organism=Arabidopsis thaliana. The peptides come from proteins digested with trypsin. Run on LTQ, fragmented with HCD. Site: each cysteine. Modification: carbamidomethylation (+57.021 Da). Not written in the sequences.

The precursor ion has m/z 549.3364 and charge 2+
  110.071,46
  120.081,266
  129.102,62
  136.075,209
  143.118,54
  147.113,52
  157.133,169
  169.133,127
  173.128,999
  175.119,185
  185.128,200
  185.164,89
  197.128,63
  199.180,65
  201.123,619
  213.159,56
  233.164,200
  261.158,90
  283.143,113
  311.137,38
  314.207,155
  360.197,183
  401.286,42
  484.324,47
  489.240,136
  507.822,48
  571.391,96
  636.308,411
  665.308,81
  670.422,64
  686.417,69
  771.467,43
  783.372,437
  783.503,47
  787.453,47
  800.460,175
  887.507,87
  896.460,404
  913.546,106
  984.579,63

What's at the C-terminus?
The residue is arginine (R).

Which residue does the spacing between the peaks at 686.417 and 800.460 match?
The spacing comes out at 114.043. That corresponds to asparagine (N), residue mass 114.043.

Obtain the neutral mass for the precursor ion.
That works out to 1096.658 Da: (m/z − 1.00728) × 2.

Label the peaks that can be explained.
a_2 at 157.133; y_1 at 175.119; b_2 at 185.128; y_3 at 401.286; y_5 at 571.391; y_6 at 686.417; y_7 at 800.460; y_8 at 913.546; y_9 at 984.579

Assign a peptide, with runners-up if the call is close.
IAINDGILLR 0.99

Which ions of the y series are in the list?
y1, y3, y5, y6, y7, y8 and y9.

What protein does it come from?
Farnesyl pyrophosphate synthase 2 (FPS2, Q43315), residues 117 to 126 (shared; other genes: 3).

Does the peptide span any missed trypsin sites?
No missed cleavages.

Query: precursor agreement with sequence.
The theoretical m/z is 549.3375, which gives an error of -2.0 ppm.